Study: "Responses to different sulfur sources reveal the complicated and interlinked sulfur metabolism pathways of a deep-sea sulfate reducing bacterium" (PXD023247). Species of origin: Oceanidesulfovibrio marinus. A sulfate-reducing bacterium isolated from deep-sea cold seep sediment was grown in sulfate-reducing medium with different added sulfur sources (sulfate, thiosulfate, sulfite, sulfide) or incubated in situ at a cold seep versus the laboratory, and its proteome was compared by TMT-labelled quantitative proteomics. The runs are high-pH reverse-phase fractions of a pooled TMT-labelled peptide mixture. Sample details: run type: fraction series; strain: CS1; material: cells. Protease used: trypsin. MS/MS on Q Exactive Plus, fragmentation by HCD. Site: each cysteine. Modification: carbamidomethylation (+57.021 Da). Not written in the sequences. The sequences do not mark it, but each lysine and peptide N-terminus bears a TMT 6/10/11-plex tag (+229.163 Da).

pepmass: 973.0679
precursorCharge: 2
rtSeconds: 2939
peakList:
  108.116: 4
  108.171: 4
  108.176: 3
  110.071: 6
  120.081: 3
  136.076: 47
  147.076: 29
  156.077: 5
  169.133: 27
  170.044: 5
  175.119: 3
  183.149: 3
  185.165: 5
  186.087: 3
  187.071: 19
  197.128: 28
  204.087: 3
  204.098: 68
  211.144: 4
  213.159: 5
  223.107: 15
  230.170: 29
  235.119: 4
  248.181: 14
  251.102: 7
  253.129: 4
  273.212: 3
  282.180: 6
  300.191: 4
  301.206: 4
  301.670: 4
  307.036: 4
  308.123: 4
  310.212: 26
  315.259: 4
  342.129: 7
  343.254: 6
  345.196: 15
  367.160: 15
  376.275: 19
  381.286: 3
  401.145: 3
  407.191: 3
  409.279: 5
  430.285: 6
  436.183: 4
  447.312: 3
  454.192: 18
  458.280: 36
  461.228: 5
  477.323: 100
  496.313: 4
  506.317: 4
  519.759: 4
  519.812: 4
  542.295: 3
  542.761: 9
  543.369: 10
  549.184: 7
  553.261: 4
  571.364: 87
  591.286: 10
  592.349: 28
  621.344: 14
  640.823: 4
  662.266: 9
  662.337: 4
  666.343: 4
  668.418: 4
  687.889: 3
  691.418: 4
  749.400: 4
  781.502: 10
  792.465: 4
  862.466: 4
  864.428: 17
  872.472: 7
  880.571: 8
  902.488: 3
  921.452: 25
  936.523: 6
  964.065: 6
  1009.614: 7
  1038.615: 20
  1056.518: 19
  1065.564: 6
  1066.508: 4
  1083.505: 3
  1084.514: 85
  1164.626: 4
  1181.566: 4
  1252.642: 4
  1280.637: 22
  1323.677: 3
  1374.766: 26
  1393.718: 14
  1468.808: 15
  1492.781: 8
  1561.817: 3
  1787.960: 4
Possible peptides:
#1 DLLPIVEGSTVN(deam)TK | 0.99
Molecular formula: C81[13C]8H151N17[15N]2O28; Calculated monoisotopic mass: 1944.1185 Da; Precursor mass error: +1.4 ppm; Matched intensity: 38%; Bond coverage: 12 of 13; Observed mass: 1944.121 Da
Identified fragments: 376.275 = y1; 477.323 = y2; 592.349 = y3; 691.418 = y4; 792.465 = y5; 936.523 = y7; 1065.564 = y8; 1164.626 = y9; 1374.766 = y11; 687.889 = y11 2+; 345.196 = b1; 458.280 = b2; 571.364 = b3; 668.418 = b4; 781.502 = b5; 880.571 = b6; 1009.614 = b7; 1468.808 = b12; 862.466 = y6-NH3; 430.285 = a2; 543.369 = a3; 964.065 = parent-H2O 2+; 310.212 = internal PIV; 230.170 = cleaved tag